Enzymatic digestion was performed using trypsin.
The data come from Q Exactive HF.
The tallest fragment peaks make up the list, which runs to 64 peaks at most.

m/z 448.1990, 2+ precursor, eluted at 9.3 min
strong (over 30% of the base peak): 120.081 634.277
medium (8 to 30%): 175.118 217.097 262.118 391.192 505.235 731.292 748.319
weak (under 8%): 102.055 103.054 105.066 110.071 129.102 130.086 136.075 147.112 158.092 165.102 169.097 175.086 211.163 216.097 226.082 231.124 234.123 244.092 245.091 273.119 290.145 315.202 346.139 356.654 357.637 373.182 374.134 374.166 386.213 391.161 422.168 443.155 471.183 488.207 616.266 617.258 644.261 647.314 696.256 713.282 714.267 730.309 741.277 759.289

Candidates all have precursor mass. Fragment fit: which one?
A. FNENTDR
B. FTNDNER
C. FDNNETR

Option: A; peptide: FNENTDR. Number of matched b and y ions: 8 for A, 2 for B and 2 for C.

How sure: 99%
Matched peaks:
- imm. E, 102.055
- imm. F, 120.081
- y(1)-NH3, 158.092
- y(1), 175.118
- int(NT), 216.097
- int(NE-H2O), 226.082
- a(2), 234.123
- int(NE), 244.092
- b(2)-NH3, 245.091
- b(2), 262.118
- y(2)-NH3, 273.119
- y(2), 290.145
- y(3)-H2O, 373.182
- b(3)-NH3, 374.134
- y(3)-NH3, 374.166
- b(3), 391.161
- y(3), 391.192
- y(4)-NH3, 488.207
- y(4), 505.235
- y(5)-H2O, 616.266
- y(5), 634.277
- y(6)-H2O, 730.309
- y(6)-NH3, 731.292
- y(6), 748.319